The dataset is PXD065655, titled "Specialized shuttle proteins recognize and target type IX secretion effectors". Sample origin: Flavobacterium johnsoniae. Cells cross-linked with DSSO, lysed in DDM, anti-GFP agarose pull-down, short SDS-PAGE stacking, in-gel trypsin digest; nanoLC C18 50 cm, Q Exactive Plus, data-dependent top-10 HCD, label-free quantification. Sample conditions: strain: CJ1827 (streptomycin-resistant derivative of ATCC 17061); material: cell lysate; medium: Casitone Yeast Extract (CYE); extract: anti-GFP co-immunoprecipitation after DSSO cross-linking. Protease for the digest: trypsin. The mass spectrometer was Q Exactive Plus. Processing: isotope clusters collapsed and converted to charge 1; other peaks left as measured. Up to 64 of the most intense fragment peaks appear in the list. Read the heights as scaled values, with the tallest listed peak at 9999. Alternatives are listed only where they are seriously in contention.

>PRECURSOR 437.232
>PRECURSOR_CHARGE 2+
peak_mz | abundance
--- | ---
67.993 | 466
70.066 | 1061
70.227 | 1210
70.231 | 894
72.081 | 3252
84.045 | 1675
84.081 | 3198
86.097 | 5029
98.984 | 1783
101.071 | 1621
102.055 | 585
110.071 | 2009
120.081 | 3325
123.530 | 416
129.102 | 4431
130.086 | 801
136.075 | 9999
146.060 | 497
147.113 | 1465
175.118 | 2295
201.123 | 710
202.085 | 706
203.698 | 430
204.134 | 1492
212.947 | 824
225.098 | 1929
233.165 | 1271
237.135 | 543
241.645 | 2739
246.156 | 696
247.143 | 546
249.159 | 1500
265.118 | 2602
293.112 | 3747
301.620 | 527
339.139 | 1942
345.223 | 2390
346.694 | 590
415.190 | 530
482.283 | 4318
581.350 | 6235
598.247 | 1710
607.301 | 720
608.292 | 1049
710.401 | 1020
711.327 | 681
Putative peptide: YEVHVAR
Estimated probability: 0.99
Molecular formula: C39H60N12O11
Monoisotopic mass: 872.4505 Da
Cleavages seen: 5 of 6
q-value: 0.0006
Source protein: Endothelin-converting enzyme/putative endopeptidase (SAMN05444388_108136, A0A1M5RHI3)
Measured neutral mass: 872.449 Da
Peak identities: 72.081 is imm. V; 84.045 is imm. E-H2O; 102.055 is imm. E; 110.071 is imm. H; 136.075 is imm. Y; 175.118 is y1; 237.135 is internal VH; 241.645 is y4^2; 246.156 is y2; 265.118 is a2; 293.112 is b2; 345.223 is y3; 346.694 is y6-H2O^2; 482.283 is y4; 581.350 is y5